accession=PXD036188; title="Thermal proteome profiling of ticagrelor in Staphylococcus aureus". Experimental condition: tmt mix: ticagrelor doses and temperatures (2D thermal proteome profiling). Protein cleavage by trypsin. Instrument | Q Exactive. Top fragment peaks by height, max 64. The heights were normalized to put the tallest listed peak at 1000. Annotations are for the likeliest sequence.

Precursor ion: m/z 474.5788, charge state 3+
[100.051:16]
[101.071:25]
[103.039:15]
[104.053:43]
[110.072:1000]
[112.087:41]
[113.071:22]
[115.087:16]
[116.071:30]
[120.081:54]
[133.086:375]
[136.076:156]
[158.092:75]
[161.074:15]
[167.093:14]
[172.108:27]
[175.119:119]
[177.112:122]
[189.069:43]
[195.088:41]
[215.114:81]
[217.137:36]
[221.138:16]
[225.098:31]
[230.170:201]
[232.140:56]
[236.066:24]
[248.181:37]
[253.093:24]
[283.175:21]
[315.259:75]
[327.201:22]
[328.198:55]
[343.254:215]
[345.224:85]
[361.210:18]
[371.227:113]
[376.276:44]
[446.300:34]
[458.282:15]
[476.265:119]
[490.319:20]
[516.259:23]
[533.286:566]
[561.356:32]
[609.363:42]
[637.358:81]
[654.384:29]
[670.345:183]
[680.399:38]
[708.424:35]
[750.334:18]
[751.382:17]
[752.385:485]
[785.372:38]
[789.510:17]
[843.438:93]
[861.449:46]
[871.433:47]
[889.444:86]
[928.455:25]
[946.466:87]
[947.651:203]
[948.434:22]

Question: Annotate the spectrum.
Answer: 104.053 -> imm. M, 110.072 -> imm. H, 112.087 -> imm. R-NH3, 136.076 -> imm. Y, 158.092 -> y(1)-NH3, 161.074 -> int(GM-CO), 167.093 -> int(HG-CO), 175.119 -> y(1), 189.069 -> int(GM), 195.088 -> int(HG), 215.114 -> y(2)-NH3, 225.098 -> int(DH-CO), 230.170 -> cleaved tag, 232.140 -> y(2), 253.093 -> int(DH), 315.259 -> a(1), 328.198 -> y(3)-NH3, 343.254 -> b(1), 345.224 -> y(3), 446.300 -> a(2), 476.265 -> y(4), 516.259 -> y(5)-NH3, 533.286 -> y(5), 609.363 -> a(3), 637.358 -> b(3), 670.345 -> y(6), 752.385 -> b(4), 785.372 -> y(7), 861.449 -> a(5), 871.433 -> b(5)-H2O, 889.444 -> b(5), 928.455 -> b(6)-H2O, 946.466 -> b(6), 948.434 -> y(8)

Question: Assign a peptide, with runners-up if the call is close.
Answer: [TMT6plex]-LMYDHGMIGR
Certainty: confident

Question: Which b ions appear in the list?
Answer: b1, b3, b4, b5 and b6.

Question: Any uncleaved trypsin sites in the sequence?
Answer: No, none.

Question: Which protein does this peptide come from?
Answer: Coproheme decarboxylase (chdC, Q99W24), residues 168 to 177.